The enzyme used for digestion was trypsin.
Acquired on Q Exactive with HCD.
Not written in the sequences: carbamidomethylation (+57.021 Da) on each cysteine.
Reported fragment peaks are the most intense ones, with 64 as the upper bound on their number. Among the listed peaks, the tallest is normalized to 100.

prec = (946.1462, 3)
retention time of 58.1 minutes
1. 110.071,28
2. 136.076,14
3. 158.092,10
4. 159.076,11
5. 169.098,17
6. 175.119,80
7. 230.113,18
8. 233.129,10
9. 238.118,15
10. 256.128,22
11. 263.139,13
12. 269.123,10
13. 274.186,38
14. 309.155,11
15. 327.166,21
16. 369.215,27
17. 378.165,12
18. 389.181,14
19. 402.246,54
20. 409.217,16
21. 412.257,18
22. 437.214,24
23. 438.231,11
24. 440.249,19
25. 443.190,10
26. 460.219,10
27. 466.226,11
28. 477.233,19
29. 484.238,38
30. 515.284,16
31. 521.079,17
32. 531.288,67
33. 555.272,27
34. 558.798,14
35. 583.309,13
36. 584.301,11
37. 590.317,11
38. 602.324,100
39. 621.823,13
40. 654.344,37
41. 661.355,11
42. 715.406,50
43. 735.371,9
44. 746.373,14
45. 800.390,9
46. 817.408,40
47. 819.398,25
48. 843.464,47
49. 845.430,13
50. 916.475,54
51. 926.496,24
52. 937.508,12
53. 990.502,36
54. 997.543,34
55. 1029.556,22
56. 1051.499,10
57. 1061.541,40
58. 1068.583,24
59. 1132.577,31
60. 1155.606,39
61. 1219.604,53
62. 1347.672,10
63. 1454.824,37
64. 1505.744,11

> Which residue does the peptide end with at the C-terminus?
It is arginine (R).

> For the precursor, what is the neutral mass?
Applying (m/z − 1.00728) × 3 yields 2835.417 Da.

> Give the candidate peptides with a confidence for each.
1. APSAIDVYVISSGAGTQSAAM(+15.99)QLAEQVR (99%)

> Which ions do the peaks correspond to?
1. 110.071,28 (n/a)
2. 136.076,14 (immonium Y)
3. 158.092,10 (y1-NH3)
4. 159.076,11 (internal SA)
5. 169.098,17 (b2)
6. 175.119,80 (y1)
7. 230.113,18 (internal TQ)
8. 233.129,10 (n/a)
9. 238.118,15 (b3-H2O)
10. 256.128,22 (b3)
11. 263.139,13 (internal VY)
12. 269.123,10 (n/a)
13. 274.186,38 (y2)
14. 309.155,11 (b4-H2O)
15. 327.166,21 (b4)
16. 369.215,27 (internal PSAI)
17. 378.165,12 (internal DVY)
18. 389.181,14 (internal M(+15.99)QL)
19. 402.246,54 (y3)
20. 409.217,16 (n/a)
21. 412.257,18 (a5)
22. 437.214,24 (n/a)
23. 438.231,11 (n/a)
24. 440.249,19 (b5)
25. 443.190,10 (n/a)
26. 460.219,10 (internal AM(+15.99)QL)
27. 466.226,11 (n/a)
28. 477.233,19 (internal DVYV)
29. 484.238,38 (internal PSAID)
30. 515.284,16 (n/a)
31. 521.079,17 (n/a)
32. 531.288,67 (y4)
33. 555.272,27 (b6)
34. 558.798,14 (n/a)
35. 583.309,13 (internal PSAIDV)
36. 584.301,11 (n/a)
37. 590.317,11 (n/a)
38. 602.324,100 (y5)
39. 621.823,13 (n/a)
40. 654.344,37 (b7)
41. 661.355,11 (n/a)
42. 715.406,50 (y6)
43. 735.371,9 (n/a)
44. 746.373,14 (n/a)
45. 800.390,9 (n/a)
46. 817.408,40 (b8)
47. 819.398,25 (n/a)
48. 843.464,47 (y7)
49. 845.430,13 (n/a)
50. 916.475,54 (b9)
51. 926.496,24 (n/a)
52. 937.508,12 (n/a)
53. 990.502,36 (y8)
54. 997.543,34 (y9-CH4SO)
55. 1029.556,22 (b10)
56. 1051.499,10 (n/a)
57. 1061.541,40 (y9)
58. 1068.583,24 (y10-CH4SO)
59. 1132.577,31 (y10)
60. 1155.606,39 (y11-CH4SO)
61. 1219.604,53 (y11)
62. 1347.672,10 (y12)
63. 1454.824,37 (n/a)
64. 1505.744,11 (y14)

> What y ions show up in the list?
y1, y2, y3, y4, y5, y6, y7, y8, y9, y10, y11, y12 and y14.

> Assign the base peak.
The m/z 602.324 peak is y5, meaning the last 5 residues (AEQVR), charge 1+.